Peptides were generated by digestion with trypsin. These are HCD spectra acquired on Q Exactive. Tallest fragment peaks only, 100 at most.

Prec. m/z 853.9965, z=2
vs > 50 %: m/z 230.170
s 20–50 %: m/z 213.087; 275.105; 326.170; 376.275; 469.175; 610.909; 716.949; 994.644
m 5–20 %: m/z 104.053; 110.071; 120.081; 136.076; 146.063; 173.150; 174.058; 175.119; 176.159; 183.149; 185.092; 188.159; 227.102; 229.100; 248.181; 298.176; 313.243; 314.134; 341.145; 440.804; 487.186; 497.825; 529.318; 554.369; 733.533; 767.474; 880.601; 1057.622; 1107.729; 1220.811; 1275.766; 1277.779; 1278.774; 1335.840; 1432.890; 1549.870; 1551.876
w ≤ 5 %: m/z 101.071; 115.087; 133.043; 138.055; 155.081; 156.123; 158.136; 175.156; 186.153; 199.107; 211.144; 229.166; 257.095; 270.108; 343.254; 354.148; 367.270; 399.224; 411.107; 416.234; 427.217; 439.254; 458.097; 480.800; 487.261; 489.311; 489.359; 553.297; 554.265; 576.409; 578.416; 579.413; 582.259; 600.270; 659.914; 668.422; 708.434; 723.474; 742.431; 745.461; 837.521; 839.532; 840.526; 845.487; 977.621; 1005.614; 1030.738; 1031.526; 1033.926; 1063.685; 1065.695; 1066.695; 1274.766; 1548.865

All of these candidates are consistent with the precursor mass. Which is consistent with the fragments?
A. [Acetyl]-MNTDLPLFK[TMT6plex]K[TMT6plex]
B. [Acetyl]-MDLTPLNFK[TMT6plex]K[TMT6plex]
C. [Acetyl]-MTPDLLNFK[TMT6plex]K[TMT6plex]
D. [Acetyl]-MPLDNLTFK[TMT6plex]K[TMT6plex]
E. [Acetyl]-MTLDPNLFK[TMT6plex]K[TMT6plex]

[Acetyl]-MTPDLLNFK[TMT6plex]K[TMT6plex] (C).

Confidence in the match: near certain, 99%
Interpreted peaks:
104.05 → imm(M)
120.08 → imm(F)
146.06 → a1
174.06 → b1
185.09 → internal-PD-CO
199.11 → internal-TP
213.09 → internal-PD
230.17 → whole tag
257.10 → b2-H2O
275.11 → b2
314.13 → internal-TPD
326.17 → internal-PDL
354.15 → b3-H2O
376.28 → y1
427.22 → internal-TPDL
439.25 → internal-PDLL
469.18 → b4-H2O
487.19 → b4
553.30 → internal-PDLLN
554.37 → y5++
582.26 → b5-H2O
600.27 → b5
610.91 → y6++
659.91 → y7-NH3++
668.42 → y7++
708.43 → y8-NH3++
716.95 → y8++
733.53 → y2
767.47 → y9++
845.49 → precursor-NH3++
880.60 → y3
977.62 → y4-NH3
994.64 → y4
1107.73 → y5
1220.81 → y6
1335.84 → y7
1432.89 → y8